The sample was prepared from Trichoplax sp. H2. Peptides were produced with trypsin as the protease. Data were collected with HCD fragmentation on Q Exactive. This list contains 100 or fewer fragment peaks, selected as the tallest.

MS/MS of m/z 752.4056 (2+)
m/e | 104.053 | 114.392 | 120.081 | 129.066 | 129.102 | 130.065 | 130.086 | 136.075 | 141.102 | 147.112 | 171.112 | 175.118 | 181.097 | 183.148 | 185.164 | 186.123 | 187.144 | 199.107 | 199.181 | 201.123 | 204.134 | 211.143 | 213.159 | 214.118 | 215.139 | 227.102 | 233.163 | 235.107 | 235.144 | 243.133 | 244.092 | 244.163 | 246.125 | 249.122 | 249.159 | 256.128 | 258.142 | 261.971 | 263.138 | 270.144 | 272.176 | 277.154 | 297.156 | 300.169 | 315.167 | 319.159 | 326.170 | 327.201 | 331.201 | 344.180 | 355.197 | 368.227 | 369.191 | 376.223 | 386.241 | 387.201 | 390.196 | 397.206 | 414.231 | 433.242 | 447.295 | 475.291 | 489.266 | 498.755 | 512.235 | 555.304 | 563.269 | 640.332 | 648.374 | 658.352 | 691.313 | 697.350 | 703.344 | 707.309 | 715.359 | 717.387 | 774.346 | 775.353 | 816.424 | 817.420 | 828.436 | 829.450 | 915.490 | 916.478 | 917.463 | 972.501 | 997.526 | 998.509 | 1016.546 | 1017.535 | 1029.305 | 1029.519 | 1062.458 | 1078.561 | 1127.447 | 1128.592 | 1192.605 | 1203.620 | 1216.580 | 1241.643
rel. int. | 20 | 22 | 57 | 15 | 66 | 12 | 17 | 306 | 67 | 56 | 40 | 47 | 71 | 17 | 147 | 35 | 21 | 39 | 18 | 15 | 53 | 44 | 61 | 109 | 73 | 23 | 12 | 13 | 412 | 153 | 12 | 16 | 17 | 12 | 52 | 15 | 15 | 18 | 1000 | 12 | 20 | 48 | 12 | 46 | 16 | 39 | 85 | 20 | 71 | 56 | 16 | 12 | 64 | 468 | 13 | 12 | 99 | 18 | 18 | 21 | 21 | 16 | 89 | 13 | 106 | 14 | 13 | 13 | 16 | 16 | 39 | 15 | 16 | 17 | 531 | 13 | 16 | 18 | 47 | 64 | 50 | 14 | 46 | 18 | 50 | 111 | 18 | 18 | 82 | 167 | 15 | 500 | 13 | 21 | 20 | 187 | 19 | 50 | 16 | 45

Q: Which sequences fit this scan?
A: VYLVGGSIPEVADGK (confidence 0.99)

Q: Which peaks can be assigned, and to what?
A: 263.138 = b2, 715.359 = y7, 1029.519 = y11, 376.223 = b3, 235.144 = a2, 136.075 = immonium Y, 1128.592 = y12, 185.164 = internal-LV-CO, 972.501 = y10, 214.118 = internal-VGG, 512.235 = internal-PEVAD, 390.196 = y4, 489.266 = y5, 326.170 = internal-PEV, 129.102 = y1-H2O, 213.159 = internal-LV, 147.112 = y1, 204.134 = y2, 249.159 = internal-YL-CO, 828.436 = y8, 277.154 = internal-YL, 211.143 = internal-IP, 171.112 = internal-VA, 319.159 = y3, 199.107 = internal-PE-CO, 186.123 = y2-H2O, 227.102 = internal-PE, 447.295 = a4, 433.242 = internal-YLVG, 327.201 = internal-LVGG, 397.206 = internal-PEVA, 997.526 = b10-H2O, 183.148 = internal-IP-CO, 130.086 = y1-NH3, 658.352 = b7-H2O, 475.291 = b4, 355.197 = internal-GSIP, 315.167 = internal-GGSI, 697.350 = y7-H2O, 201.123 = internal-SI, 258.142 = internal-GSI, 244.092 = internal-ADG